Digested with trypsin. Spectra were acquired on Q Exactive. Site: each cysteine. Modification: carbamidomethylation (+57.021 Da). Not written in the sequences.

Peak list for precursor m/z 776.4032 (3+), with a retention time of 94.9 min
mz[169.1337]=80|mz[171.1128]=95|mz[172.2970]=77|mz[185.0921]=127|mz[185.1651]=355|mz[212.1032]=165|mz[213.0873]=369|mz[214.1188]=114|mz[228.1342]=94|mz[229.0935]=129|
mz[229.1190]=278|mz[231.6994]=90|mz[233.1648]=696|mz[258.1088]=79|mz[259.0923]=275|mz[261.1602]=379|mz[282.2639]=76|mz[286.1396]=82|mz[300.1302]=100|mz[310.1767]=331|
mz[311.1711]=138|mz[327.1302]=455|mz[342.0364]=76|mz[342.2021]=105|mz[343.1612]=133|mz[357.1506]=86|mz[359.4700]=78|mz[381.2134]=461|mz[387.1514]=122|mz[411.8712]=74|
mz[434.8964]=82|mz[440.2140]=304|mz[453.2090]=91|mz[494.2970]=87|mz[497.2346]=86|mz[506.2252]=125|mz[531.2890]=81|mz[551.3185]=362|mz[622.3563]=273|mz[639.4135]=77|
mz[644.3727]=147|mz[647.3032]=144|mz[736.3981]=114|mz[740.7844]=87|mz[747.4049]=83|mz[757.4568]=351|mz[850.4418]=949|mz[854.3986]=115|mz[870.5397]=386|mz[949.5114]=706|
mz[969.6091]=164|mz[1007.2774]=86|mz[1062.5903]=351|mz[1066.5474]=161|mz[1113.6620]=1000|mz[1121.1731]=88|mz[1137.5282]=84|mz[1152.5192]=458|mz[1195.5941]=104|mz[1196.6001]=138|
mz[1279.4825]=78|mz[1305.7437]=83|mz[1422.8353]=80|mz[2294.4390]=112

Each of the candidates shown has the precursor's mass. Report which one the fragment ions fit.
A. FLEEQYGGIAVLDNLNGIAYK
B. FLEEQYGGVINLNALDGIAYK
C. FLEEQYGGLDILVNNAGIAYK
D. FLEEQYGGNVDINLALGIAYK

Option C. Looking at matched b and y ions, we get 6 for A, 6 for B, 12 for C and 7 for D.

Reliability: 99%
Annotation:
m/z 228.1342: GGL internal
m/z 233.1648: a_2+
m/z 261.1602: b_2+
m/z 286.1396: GLD internal
m/z 300.1302: NNA internal
m/z 310.1767: y_2+
m/z 342.2021: LDI internal
m/z 343.1612: GGLD internal
m/z 357.1506: NNAG internal
m/z 381.2134: y_3+
m/z 387.1514: EEQ internal
m/z 494.2970: y_4+
m/z 551.3185: y_5+
m/z 622.3563: y_6+
m/z 647.3032: b_5+
m/z 736.3981: y_7+
m/z 850.4418: y_8+
m/z 949.5114: y_9+
m/z 1062.5903: y_10+
m/z 1152.5192: b_10+
Looks chimeric with: DPNLGSVILLENLR (2+, m/z 776.94): b_2+ 213.0873, b_3+ 327.1302, b_4+ 440.2140, b_5+ 497.2346, y_4+ 531.2890, y_5+ 644.3727, y_6+ 757.4568, y_7+ 870.5397, y_8+ 969.6091, y_10+ 1113.6620